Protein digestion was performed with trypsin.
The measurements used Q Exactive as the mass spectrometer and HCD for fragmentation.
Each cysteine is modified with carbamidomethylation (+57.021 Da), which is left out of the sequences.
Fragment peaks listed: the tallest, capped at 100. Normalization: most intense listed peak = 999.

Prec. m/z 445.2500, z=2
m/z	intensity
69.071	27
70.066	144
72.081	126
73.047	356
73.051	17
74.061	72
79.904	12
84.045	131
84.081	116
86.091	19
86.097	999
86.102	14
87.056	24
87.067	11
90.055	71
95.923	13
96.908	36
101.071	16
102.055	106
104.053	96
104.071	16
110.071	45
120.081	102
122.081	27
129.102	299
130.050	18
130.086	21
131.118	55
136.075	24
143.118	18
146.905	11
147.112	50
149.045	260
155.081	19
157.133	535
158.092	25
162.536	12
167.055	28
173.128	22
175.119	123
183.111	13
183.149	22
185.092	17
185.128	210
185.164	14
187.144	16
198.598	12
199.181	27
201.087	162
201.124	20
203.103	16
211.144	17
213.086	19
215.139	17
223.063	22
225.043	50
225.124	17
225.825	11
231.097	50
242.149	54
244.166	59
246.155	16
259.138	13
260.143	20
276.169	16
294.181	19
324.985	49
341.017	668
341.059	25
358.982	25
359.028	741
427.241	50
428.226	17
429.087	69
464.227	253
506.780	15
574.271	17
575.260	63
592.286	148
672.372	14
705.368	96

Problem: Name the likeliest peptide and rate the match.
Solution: AIIQGMTR
Certainty: confident, 98%

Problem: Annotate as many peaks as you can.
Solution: {"y1": 175.119, "y2": 276.169, "y4": 464.227, "y5": 592.286, "y6": 705.368, "b2": 185.128, "y1-NH3": 158.092, "y2-NH3": 259.138, "y5-H2O": 574.271, "y5-NH3": 575.260, "a2": 157.133, "imm T": 74.061, "imm Q-NH3": 84.045, "imm L/I": 86.097, "imm Q": 101.071, "imm M": 104.053}